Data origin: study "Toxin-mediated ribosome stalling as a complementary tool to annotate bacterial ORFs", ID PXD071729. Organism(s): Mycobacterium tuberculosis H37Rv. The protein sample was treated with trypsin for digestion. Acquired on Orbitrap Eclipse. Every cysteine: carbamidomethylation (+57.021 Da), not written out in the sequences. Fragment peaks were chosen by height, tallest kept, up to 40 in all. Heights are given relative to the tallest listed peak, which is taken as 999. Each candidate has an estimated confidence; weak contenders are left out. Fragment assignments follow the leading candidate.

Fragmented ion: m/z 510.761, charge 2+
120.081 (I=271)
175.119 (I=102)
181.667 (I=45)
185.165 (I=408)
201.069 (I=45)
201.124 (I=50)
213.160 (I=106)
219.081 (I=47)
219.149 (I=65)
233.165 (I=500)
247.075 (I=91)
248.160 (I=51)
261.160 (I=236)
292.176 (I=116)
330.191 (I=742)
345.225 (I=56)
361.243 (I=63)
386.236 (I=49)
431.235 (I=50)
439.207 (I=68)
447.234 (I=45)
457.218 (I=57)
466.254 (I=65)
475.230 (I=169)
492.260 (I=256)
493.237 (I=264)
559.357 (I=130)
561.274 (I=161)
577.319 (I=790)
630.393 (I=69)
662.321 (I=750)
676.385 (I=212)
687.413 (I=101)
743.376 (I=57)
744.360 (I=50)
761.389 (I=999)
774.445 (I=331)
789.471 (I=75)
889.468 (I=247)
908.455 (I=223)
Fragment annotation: 774.45 -> y8 | 889.47 -> y9 | 559.36 -> y5 | 175.12 -> y1 | 687.41 -> y7 | 247.08 -> b2 | 630.39 -> y6 | 345.23 -> y3 | 219.08 -> a2
Putative peptide: MDSGATIAVR (prob. 90%)
Modified residues: none; Theoretical neutral mass: 1019.5070 Da; Bonds covered: 7 of 9; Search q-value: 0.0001; Source protein: Probable 5-oxoprolinase OplA (5-oxo-L-prolinase) (Pyroglutamase) (5-OPASE) (oplA, P95223); Residues: 935-944; Protein's organism: Mycobacterium tuberculosis; Order not shown by the fragments: T6-I7, A8-V9
Likely interfering peptide: LFVTNNASR [z=2] - 261.16 -> b2 | 447.23 -> y4 | 561.27 -> y5 | 662.32 -> y6 | 761.39 -> y7 | 908.46 -> y8